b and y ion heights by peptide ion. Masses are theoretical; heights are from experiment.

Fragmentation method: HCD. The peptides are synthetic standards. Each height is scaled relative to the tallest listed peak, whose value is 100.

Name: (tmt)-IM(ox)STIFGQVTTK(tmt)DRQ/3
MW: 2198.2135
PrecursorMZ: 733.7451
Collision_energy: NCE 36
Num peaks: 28
147.076 24 y1
303.178 100 y2
343.254 47 b1
388.235 6 y4²⁺
418.204 15 y3
438.759 12 y5²⁺
489.283 12 y6²⁺
490.290 8 b2
538.817 10 y7²⁺
577.322 5 b3
602.846 5 y8²⁺
631.357 20 y9²⁺
678.369 40 b4
704.891 23 y10²⁺
761.433 22 y11²⁺
775.462 6 y4
791.453 33 b5
811.957 21 y12²⁺
855.473 25 y13²⁺
876.510 10 y5
928.991 7 y14²⁺
938.522 10 b6
949.029 12 b13²⁺
977.558 28 y6
1076.626 13 y7
1123.602 9 b8
1261.706 12 y9
1408.775 18 y10

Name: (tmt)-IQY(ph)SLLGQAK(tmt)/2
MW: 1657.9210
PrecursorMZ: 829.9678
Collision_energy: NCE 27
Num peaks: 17
343.254 100 b1
376.276 64 y1
447.313 51 y2
471.313 29 b2
575.371 17 y3
632.393 81 y4
714.343 18 b3
745.477 37 y5
858.561 11 y6
914.459 27 b5
945.593 18 y7
1027.543 48 b6
1084.564 16 b7
1188.623 12 y8
1212.623 21 b8
1283.660 26 b9
1316.681 17 y9

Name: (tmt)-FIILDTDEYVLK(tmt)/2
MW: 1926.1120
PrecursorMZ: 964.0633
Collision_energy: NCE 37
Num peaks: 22
376.276 70 y1
377.239 100 b1
489.360 57 y2
490.323 98 b2
588.428 24 y3
603.407 70 b3
716.491 26 b4
751.492 19 y4
831.518 48 b5
880.534 23 y5
932.565 6 b6
995.561 8 y6
1047.592 22 b7
1096.609 23 y7
1176.635 22 b8
1211.636 17 y8
1324.720 18 y9
1339.698 14 b9
1437.804 14 y10
1438.767 14 b10
1550.888 7 y11
1551.851 7 b11

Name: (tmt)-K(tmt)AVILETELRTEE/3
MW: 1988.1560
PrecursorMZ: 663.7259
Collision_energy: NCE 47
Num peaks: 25
148.060 9 y1
277.103 2 y2
294.218 63 b1²⁺
329.736 97 b2²⁺
378.151 3 y3
379.270 100 b3²⁺
435.812 50 b4²⁺
492.355 27 b5²⁺
534.252 5 y4
556.876 24 b6²⁺
587.428 21 b1
607.400 6 b7²⁺
647.336 25 y5
658.465 13 b2
671.921 3 b8²⁺
757.534 10 b3
776.378 3 y6
870.618 3 b4
877.426 11 y7
983.702 1 b5
1006.469 4 y8
1112.744 1 b6
1119.553 4 y9
1232.637 3 y10
1402.742 2 y12

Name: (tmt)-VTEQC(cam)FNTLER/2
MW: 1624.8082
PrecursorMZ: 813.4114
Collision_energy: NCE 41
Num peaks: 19
175.119 100 y1
304.162 15 y2
329.239 53 b1
417.246 12 y3
430.286 27 b2
518.293 11 y4
559.329 46 b3
632.336 8 y5
687.387 65 b4
779.405 11 y6
847.418 40 b5
939.435 8 y7
994.487 15 b6
1067.494 17 y8
1108.529 15 b7
1196.536 9 y9
1209.577 3 b8
1297.584 21 y10
1451.704 9 b10

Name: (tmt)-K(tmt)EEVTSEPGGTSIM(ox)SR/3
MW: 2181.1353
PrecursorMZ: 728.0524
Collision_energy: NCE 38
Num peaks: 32
175.119 15 y1
262.151 10 y2
294.218 7 b1²⁺
358.739 23 b2²⁺
409.186 2 y3
423.260 96 b3²⁺
461.227 19 y9²⁺
472.794 42 b4²⁺
522.270 2 y4
523.318 47 b5²⁺
566.834 50 b6²⁺
587.428 4 b1
609.302 5 y5
631.356 100 b7²⁺
679.882 8 b8²⁺
708.393 8 b9²⁺
710.350 2 y6
736.904 7 b10²⁺
767.372 4 y7
787.427 6 b11²⁺
824.393 9 y8
830.943 6 b12²⁺
845.513 8 b3
887.485 1 b13²⁺
921.446 18 y9
944.582 5 b4
1045.629 4 b5
1050.488 1 y10
1132.661 3 b6
1137.521 2 y11
1238.568 2 y12
1261.704 9 b7

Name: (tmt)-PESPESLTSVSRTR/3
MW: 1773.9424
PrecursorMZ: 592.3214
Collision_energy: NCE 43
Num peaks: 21
175.119 51 y1
260.154 2 y4²⁺
276.167 11 y2
309.688 5 y5²⁺
353.204 6 y6²⁺
403.728 8 y7²⁺
456.266 51 b2
460.270 7 y8²⁺
503.786 14 y9²⁺
519.300 9 y4
543.298 100 b3
616.833 13 y11²⁺
618.368 6 y5
660.349 13 y12²⁺
705.400 9 y6
769.393 42 b5
800.923 8 b13²⁺
806.448 12 y7
856.425 29 b6
969.509 3 b7
1232.659 4 y11